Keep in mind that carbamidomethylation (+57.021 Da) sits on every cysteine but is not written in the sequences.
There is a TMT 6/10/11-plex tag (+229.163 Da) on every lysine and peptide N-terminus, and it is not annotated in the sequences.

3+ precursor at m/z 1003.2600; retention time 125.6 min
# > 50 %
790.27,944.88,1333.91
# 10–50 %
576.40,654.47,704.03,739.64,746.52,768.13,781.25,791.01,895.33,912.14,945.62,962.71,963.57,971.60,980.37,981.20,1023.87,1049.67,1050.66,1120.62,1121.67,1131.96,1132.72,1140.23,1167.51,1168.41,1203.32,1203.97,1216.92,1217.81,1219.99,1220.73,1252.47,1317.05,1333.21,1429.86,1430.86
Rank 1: LPEGKPVQVATPIVASSEAVAEK - 99%
Modified residues: only the fixed ones
Formula: C127[13C]12H234N29[15N]3O40
Precursor mass error: +0.3 ppm
Protein match: Rab11 family-interacting protein 5 (RAB11FIP5, Q9BXF6)
Fragment matches:
y3 576.40
b8++ 654.47
b9++ 704.03
b10++ 739.64
y5 746.52
b11-H2O++ 781.25
b11++ 790.27
b13++ 895.33
b14++ 944.88
y7-NH3 945.62
y7 962.71
y7 isotope 963.57
b15++ 980.37
b16++ 1023.87
y8 1049.67
y8 isotope 1050.66
y9 1120.62
y9 isotope 1121.67
b18++ 1131.96
b19++ 1167.51
b20++ 1216.92
b21++ 1252.47
b22++ 1317.05
y22++ 1333.21
y12 1429.86
y12 isotope 1430.86

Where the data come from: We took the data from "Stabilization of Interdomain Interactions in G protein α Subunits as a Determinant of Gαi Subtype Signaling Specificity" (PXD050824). The biological source of the sample is Homo sapiens. Proteins were cut into peptides with trypsin. The fragmentation method was CID, and the measurements were made on Orbitrap Fusion. Fragment tolerance: 0.5 m/z.